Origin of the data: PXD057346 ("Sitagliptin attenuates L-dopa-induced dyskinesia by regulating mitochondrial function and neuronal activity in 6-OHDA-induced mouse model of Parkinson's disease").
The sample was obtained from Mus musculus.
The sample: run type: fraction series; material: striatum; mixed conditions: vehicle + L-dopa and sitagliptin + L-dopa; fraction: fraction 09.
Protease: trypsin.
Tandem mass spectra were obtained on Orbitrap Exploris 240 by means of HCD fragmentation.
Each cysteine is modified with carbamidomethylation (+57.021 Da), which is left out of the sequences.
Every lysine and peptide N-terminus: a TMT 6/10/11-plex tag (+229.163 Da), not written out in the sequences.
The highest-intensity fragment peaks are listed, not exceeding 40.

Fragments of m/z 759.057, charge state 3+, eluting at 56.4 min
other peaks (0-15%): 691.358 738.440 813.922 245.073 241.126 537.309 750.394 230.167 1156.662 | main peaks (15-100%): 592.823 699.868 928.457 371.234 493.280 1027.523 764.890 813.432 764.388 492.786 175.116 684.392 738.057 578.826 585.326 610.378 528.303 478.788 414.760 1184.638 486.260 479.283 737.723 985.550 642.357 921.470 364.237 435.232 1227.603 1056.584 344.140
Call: RLQQTQ[+0.9840]AQVDEVVDIM[+15.9949]R [leaning]; RLQQTQAQ[+0.9840]VDEVVDIM[+15.9949]R [doubtful]; RLQQ[+0.9840]TQAQVDEVVDIM[+15.9949]R [doubtful]
Protein's organism: Mus musculus | Precursor neutral mass: 2274.149 Da
Assignments, assuming the first:
b8^2 592.82
b10^2 699.87
y8-CH4SO 928.46
y3-CH4SO 371.23
b6^2 493.28
y9-CH4SO 1027.52
b11^2 13C 764.89
y7-CH4SO 813.43
b11^2 764.39
y1 175.12
y6-CH4SO 684.39
precursor-CH4SO^3 13C 738.06
y5-CH4SO 585.33
b3-NH3 610.38
b8 1184.64
y4-CH4SO 486.26
precursor-CH4SO^3 737.72
b6 985.55
b9^2 642.36
y3 435.23
b7 1056.58
int(VDE) 344.14
b10-NH3^2 691.36
b4-NH3 738.44
b12^2 813.92
tag ion 230.17